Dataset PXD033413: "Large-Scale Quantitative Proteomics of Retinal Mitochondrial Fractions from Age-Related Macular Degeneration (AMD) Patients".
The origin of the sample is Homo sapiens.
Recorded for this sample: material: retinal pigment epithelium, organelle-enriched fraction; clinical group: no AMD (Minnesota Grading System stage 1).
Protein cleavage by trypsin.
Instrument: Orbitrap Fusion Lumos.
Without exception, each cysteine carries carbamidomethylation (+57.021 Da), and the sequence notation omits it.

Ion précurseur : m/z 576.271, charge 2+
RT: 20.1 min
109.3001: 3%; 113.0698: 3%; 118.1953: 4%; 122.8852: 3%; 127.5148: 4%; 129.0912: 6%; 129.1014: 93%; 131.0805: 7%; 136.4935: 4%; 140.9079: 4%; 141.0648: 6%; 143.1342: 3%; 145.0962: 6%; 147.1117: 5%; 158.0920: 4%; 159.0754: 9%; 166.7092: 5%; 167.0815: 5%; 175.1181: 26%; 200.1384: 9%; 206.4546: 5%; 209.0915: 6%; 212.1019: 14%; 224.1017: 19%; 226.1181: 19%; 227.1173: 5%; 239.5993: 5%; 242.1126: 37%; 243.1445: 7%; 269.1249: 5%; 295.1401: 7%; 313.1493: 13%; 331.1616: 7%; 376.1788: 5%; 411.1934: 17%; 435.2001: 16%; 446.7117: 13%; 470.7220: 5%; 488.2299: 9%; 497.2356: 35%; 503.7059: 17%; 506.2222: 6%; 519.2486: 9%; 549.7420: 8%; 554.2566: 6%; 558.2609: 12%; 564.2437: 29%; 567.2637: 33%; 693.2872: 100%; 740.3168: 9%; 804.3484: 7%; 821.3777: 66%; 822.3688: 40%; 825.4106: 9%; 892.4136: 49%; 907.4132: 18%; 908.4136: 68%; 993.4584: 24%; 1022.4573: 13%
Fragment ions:
175.12 → y1 +R
435.20 → y3 +ME
564.24 → y4 +E
693.29 → y5 +E
821.38 → y6 +K
411.19 → y6 2+
892.41 → y7 +A
446.71 → y7 2+
993.46 → y8 +T
497.24 → y8 2+
159.08 → b2 +GT
331.16 → b4 +TA
158.09 → y1-NH3
804.35 → y6-NH3
488.23 → y8-H2O 2+
141.06 → b2-H2O
242.11 → b3-H2O
313.15 → b4-H2O
131.08 → a2
567.26 → precursor-H2O 2+
200.14 → int. AK
Ranking:
1. GTTAKEEMER | firm, 99%
Mods: none
Calculated monoisotopic mass: 1150.5288 Da
Matched intensity: 53%
Cleavages seen: 7 of 9
From protein: Succinate dehydrogenase cytochrome b560 subunit, mitochondrial (SDHC, Q99643)
Protein's organism: Homo sapiens
Termini: one end was not made by the enzyme
Order not shown by the fragments: G1-T2, M8-E9